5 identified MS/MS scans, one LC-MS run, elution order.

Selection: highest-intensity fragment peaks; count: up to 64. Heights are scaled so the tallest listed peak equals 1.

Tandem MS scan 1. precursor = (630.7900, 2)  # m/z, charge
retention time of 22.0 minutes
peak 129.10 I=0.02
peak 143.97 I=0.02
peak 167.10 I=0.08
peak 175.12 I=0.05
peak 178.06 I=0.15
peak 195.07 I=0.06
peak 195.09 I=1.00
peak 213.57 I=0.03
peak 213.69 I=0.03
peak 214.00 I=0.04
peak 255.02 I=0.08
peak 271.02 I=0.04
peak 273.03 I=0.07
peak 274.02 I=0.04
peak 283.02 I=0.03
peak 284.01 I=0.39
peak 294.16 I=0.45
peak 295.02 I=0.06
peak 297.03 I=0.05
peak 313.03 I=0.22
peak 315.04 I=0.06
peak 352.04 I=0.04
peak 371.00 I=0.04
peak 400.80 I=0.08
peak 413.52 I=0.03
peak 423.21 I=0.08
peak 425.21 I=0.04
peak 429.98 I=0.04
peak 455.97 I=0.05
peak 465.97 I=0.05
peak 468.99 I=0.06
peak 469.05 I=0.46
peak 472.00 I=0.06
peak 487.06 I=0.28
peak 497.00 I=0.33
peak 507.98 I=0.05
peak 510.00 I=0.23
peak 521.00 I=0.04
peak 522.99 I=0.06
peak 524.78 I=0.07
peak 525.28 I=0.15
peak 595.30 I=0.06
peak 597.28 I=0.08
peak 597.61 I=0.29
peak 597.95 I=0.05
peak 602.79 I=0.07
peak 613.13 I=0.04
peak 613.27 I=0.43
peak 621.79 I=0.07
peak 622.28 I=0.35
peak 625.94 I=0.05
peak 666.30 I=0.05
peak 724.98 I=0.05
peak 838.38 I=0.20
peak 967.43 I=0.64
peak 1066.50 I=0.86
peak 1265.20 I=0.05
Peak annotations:
y1 +R: 175.12
y4 +EQY: 595.30
y6 +NE: 838.38
y7 +E: 967.43
y8 +V: 1066.50
b2 +GH: 195.09
b3 +V: 294.16
b4 +E: 423.21
b6 +NE: 666.30
a2: 167.10
precursor-H2O²⁺: 621.79
precursor-NH3²⁺: 622.28
Ranked matches: {"GHVENEEQYR": "90%"}
PTMs: none
Backbone bonds with an ion: 5 of 9
Measured neutral mass: 1259.565 Da
Order taken from the database: G1-H2, N5-E6, E7-Y9

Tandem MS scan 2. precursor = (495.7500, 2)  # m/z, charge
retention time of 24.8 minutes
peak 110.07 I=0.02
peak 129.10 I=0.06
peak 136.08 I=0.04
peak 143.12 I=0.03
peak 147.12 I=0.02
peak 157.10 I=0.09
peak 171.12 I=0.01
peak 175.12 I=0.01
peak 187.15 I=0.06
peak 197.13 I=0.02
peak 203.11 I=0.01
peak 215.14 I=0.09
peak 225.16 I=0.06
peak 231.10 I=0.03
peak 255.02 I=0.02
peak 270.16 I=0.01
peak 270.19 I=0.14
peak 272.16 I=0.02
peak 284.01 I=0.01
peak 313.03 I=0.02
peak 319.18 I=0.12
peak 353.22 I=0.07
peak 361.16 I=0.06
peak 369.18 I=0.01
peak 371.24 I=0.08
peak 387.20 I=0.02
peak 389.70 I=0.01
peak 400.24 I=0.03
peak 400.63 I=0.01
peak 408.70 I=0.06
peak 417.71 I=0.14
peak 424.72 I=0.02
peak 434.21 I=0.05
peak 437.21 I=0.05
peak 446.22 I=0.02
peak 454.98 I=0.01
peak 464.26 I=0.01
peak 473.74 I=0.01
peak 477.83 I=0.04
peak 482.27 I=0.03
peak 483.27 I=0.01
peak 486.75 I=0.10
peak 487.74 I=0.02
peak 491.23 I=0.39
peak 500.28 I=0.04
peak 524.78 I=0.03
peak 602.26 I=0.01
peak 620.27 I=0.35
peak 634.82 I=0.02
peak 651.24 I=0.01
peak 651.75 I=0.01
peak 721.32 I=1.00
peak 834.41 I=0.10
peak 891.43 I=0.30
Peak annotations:
y1 +R: 175.12
y3 +GS: 319.18
y4 +D: 434.21
y5 +G: 491.23
y6 +E: 620.27
y7 +T: 721.32
y7²⁺: 361.16
y8 +I: 834.41
y8²⁺: 417.71
y9 +G: 891.43
y9²⁺: 446.22
b2 +VG: 157.10
b3 +I: 270.19
b4 +T: 371.24
b5 +E: 500.28
y6-H2O: 602.26
y8-H2O²⁺: 408.70
y9-H2O²⁺: 437.21
b4-H2O: 353.22
b5-H2O: 482.27
a2: 129.10
precursor-H2O²⁺: 486.75
GI-CO internal: 143.12
GI internal: 171.12
IT-CO internal: 187.15
IT-H2O internal: 197.13
TE-CO internal: 203.11
IT internal: 215.14
TE internal: 231.10
GIT internal: 272.16
Ranked matches: {"VGITEGDGSR": "99%"}
PTMs: none
Backbone bonds with an ion: 8 of 9
Measured neutral mass: 989.485 Da
Order taken from the database: G8-S9

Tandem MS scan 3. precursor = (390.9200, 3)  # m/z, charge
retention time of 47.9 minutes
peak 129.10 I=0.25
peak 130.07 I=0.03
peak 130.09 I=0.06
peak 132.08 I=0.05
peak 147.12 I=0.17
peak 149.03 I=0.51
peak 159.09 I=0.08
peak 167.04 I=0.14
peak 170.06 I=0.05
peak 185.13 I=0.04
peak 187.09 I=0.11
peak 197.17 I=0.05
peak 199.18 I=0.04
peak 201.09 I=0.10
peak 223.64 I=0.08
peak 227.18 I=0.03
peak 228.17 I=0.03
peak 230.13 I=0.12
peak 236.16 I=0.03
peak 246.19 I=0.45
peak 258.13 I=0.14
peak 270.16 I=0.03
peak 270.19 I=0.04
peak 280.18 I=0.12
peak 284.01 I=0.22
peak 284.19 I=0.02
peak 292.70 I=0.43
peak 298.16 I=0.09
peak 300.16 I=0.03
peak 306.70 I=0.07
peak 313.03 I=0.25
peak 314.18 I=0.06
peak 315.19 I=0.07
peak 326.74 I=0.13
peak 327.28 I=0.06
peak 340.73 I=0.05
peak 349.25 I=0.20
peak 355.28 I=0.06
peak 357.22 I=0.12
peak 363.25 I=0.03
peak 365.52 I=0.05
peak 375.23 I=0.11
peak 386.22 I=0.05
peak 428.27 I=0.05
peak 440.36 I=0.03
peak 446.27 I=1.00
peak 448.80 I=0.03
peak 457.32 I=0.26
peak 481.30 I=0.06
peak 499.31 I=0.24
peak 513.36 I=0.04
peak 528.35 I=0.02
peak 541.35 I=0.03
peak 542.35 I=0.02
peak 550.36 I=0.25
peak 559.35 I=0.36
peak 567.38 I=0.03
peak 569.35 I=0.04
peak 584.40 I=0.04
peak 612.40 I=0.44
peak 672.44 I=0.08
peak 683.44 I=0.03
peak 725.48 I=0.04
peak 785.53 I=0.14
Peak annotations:
y1 +K: 147.12
y2 +V: 246.19
y3 +E: 375.23
y4 +A: 446.27
y4²⁺: 223.64
y5 +I: 559.35
y5²⁺: 280.18
y6 +L: 672.44
y7 +L: 785.53
y8²⁺ +K: 457.32
y1-NH3: 130.09
y2-H2O: 228.17
y3-H2O: 357.22
y8-NH3²⁺: 448.80
a1: 129.10
IA internal: 185.13
LL-CO internal: 199.18
AE internal: 201.09
LL internal: 227.18
AEV internal: 300.16
IAE internal: 314.18
KLL internal: 355.28
Ranked matches: {"[+43.0058]-LTKLLIAEVK": "99%"}
PTMs: carbamylation on the N-terminus
Backbone bonds with an ion: 8 of 9
Measured neutral mass: 1169.738 Da
Order taken from the database: L1-T2

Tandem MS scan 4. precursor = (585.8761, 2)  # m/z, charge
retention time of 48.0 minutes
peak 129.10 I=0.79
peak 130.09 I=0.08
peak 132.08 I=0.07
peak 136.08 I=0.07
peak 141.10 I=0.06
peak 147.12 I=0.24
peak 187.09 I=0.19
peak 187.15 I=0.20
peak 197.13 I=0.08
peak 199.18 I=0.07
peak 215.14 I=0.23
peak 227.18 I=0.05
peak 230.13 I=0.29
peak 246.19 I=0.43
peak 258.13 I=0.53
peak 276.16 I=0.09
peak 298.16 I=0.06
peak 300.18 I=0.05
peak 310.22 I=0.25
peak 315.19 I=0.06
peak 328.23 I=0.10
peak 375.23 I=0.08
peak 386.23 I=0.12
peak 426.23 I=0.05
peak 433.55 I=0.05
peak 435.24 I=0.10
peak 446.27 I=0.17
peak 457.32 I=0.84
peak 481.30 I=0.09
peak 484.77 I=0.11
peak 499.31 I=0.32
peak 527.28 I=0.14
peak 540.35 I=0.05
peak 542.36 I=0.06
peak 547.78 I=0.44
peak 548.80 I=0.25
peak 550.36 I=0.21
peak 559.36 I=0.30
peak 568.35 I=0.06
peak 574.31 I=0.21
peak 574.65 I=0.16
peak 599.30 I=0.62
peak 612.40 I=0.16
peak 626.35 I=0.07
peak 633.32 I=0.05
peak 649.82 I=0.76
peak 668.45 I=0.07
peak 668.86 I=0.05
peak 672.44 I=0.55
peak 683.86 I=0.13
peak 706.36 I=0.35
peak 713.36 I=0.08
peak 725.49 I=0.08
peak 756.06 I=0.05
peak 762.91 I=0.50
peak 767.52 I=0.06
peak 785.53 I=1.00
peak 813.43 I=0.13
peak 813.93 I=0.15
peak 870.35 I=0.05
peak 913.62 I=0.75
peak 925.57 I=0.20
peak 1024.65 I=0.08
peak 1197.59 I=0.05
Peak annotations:
y1 +K: 147.12
y2 +V: 246.19
y3 +E: 375.23
y4 +A: 446.27
y5 +I: 559.36
y6 +L: 672.44
y7 +L: 785.53
y8 +K: 913.62
y8²⁺: 457.32
b9: 1024.65
y1-NH3: 130.09
y7-H2O: 767.52
a1: 129.10
LL-CO internal: 199.18
LL internal: 227.18
Ranked matches: {"[+43.0058]-LTKLLIAEVK": "98%"}
PTMs: carbamylation on the N-terminus
Backbone bonds with an ion: 8 of 9
Measured neutral mass: 1169.738 Da
Order taken from the database: L1-T2

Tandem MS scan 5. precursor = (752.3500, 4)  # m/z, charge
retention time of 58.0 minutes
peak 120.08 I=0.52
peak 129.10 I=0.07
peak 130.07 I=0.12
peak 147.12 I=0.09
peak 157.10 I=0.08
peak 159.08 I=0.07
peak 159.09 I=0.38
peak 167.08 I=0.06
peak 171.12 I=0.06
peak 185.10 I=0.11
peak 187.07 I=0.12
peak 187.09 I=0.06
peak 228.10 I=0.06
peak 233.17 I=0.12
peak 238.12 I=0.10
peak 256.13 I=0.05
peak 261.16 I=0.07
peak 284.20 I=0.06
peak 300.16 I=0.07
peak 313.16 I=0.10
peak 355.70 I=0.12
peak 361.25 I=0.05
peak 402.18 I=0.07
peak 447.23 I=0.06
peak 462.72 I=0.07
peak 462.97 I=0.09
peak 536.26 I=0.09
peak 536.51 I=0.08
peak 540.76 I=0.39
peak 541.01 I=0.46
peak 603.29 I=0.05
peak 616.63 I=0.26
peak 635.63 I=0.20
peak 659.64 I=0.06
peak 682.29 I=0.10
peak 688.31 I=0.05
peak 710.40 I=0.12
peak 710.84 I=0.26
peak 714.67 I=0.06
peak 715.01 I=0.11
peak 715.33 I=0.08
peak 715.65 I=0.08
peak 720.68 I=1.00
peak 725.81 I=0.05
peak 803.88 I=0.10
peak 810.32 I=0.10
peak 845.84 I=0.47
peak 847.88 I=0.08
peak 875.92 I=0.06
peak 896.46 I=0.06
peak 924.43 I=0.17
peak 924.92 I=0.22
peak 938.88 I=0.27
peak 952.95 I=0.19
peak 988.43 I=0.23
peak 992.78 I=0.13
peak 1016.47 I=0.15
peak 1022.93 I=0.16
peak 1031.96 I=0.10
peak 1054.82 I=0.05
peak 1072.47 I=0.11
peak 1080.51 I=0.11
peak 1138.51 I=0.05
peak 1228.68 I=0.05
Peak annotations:
y1 +K: 147.12
y3 +LT: 361.25
y6 +PHD: 710.40
y6²⁺: 355.70
y8 +GE: 896.46
y11²⁺ +GHD: 603.29
y14²⁺ +GSA: 710.84
y15²⁺ +W: 803.88
y15³⁺: 536.26
y18²⁺ +PGS: 924.43
y18³⁺: 616.63
y19²⁺ +G: 952.95
y19³⁺: 635.63
y22²⁺ +PSA: 1080.51
y22³⁺: 720.68
y1-H2O: 129.10
PS-CO internal: 157.10
SA internal: 159.08
PS-H2O internal: 167.08
LG internal: 171.12
PS internal: 185.10
GE internal: 187.07
FL-CO internal: 233.17
PSA-H2O internal: 238.12
PSA internal: 256.13
FL internal: 261.16
LGE internal: 300.16
PSAG internal: 313.16
WGSA internal: 402.18
FLGE internal: 447.23
immonium F: 120.08
immonium W: 159.09
Ranked matches: {"[+42.0106]-LSSAFLGEPSAGPGSWGSAGHDGEPHDLTK": "90%"}
PTMs: acetylation on the N-terminus
Backbone bonds with an ion: 10 of 29
Measured neutral mass: 3005.371 Da
Order taken from the database: L1-E8, P9-A11, P13-S15, G17-A19, G20-D22, G23-E24, P25-D27, L28-T29

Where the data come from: Sample origin: Homo sapiens. These are HCD spectra.